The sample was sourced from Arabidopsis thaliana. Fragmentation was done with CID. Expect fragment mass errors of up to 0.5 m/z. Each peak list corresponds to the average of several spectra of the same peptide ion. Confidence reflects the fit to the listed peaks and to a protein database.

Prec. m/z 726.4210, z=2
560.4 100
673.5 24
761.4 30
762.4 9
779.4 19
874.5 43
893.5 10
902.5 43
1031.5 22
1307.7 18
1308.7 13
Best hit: (+144.10)-YLEAGTLPTAK(+144.10) - fairly high
Modifications: an iTRAQ 4-plex tag on the N-terminus and an iTRAQ 4-plex tag on K11
Formula: C61[13C]6H110N14[15N]2O19
Calculated monoisotopic mass: 1450.8275 Da
Order not fixed by the main ion series: Y1-L2, A4-T6, P8-K11
Peak assignments: 560.4 = y4+, 673.5 = y5+, 761.4 = b6-H2O+, 762.4 = b6-H2O+ 13C, 779.4 = b6+, 874.5 = b7-H2O+, 902.5 = y8+, 1031.5 = y9+